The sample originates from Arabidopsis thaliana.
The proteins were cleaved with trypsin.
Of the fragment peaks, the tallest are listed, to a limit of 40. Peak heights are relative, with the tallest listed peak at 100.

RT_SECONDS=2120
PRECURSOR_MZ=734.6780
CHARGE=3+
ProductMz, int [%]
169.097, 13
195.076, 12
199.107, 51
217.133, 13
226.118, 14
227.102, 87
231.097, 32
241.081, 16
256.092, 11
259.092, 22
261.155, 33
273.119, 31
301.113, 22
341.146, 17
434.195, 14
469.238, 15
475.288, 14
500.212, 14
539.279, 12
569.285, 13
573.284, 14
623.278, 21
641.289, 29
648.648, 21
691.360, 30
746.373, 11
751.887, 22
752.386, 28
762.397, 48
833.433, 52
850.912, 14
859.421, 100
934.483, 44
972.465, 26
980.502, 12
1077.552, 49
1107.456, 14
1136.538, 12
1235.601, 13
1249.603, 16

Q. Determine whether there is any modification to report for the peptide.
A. Yes. Reportable: carbamidomethylation on D9.

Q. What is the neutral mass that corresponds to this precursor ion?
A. It comes to 2201.012 Da, via (m/z − 1.00728) × 3.

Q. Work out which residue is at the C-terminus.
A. K = lysine.

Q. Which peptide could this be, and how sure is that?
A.
- EEPEPENKD[Carbamidomethyl]PFAASETINK (confidence 85%)
- EEPEPENK[Carbamidomethyl]DPFAASETINK (confidence 5%)

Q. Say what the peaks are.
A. int(EP-CO) = 199.107, int(EP) = 227.102, a2 = 231.097, b2-H2O = 241.081, b2 = 259.092, y2 = 261.155, int(PEN) = 341.146, int(PENK) = 469.238, y4 = 475.288, y10++ = 539.279, int(PENKD[Carbamidomethyl]) = 641.289, y17+++ = 648.648, y6 = 691.360, y13++ = 746.373, y7 = 762.397, y8 = 833.433, y15-NH3++ = 850.912, y15++ = 859.421, y17++ = 972.465, y9 = 980.502, y10 = 1077.552, b9-H2O = 1107.456, y11 = 1249.603